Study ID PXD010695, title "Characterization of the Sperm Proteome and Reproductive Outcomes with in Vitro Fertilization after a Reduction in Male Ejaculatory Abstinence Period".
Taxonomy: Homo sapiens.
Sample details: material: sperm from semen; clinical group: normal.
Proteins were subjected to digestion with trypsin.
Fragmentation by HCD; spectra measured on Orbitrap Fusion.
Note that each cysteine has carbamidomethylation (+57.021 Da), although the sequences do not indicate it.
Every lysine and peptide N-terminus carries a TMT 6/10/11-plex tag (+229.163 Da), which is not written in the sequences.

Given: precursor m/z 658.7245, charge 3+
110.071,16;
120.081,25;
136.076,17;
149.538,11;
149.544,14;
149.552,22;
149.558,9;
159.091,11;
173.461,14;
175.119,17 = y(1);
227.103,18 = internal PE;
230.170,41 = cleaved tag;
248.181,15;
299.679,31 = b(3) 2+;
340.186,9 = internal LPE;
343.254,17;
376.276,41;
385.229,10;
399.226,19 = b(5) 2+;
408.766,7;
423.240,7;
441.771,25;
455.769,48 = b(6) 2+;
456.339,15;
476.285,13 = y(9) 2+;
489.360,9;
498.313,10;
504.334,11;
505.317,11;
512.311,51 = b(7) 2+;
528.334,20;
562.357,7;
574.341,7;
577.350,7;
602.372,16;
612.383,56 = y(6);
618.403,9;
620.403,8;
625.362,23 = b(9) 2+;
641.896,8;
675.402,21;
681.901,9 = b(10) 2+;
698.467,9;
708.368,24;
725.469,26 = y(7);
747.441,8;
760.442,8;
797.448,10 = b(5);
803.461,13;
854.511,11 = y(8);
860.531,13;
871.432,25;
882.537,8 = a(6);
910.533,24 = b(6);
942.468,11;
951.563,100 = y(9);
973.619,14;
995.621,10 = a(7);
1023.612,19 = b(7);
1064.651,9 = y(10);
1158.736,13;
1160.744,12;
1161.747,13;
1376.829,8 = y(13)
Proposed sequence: RPDQALLPELPGLGLR
Confidence in the match: very likely, 90%
Other candidates: none found
Monoisotopic mass: 1973.1625 Da
Precursor error: -5.5 ppm
Matched intensity: 49%
Cleavages seen: 8 of 15
From protein: Agouti-related protein (AGRP, O00253)
Residues the ladder does not order: R1-D3, Q4-A5, P11-L15